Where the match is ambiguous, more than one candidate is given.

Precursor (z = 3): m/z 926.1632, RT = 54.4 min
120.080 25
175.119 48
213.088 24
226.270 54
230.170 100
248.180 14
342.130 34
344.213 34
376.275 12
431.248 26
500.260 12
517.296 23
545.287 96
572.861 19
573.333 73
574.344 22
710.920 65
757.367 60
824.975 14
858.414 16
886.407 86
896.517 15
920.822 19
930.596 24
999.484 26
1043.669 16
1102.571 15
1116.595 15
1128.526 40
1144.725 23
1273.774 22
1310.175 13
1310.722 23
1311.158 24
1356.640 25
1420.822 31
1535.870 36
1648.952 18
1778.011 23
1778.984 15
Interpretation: (tmt)-NSNPDEIEIDFETLK(tmt)PSTLR
Posterior probability: 99%
Modified residues: a TMT 6/10/11-plex tag on the N-terminus and a TMT 6/10/11-plex tag on K15 | Precursor error: -0.7 ppm | Explained intensity: 83% | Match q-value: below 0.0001 | Order not shown by the fragments: P4-D5, P16-L19
Explained peaks: y1+ +R at 175.119, y5+ at 573.333, y6+ +K(tmt) at 930.596, y7+ +L at 1043.669, y8+ +T at 1144.725, y8++ at 572.861, y9+ +E at 1273.774, y10+ +F at 1420.822, y10++ at 710.920, y11+ +D at 1535.870, y12+ +I at 1648.952, y12++ at 824.975, y13+ +E at 1778.011, y17++ at 1116.595, b1+ +(tmt)-N at 344.213, b2+ +S at 431.248, b3+ +N at 545.287, b5+ +PD at 757.367, b6+ +E at 886.407, b7+ +I at 999.484, b8+ +E at 1128.526, b10+ +ID at 1356.640, b15++ at 1102.571, a3+ at 517.296, a6+ at 858.414, internal PD at 213.088, internal PDE at 342.130, imm(F) at 120.080, whole tag at 230.170

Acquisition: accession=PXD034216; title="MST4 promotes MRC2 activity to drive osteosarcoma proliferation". The sample comes from Homo sapiens. Recorded for this sample: strain: SaOS-2; material: osteosarcoma cells; tmt mix: MST4 overexpression and empty vector control, three replicates each. The digestion used trypsin. The measurements used Orbitrap Fusion as the mass spectrometer and HCD for fragmentation.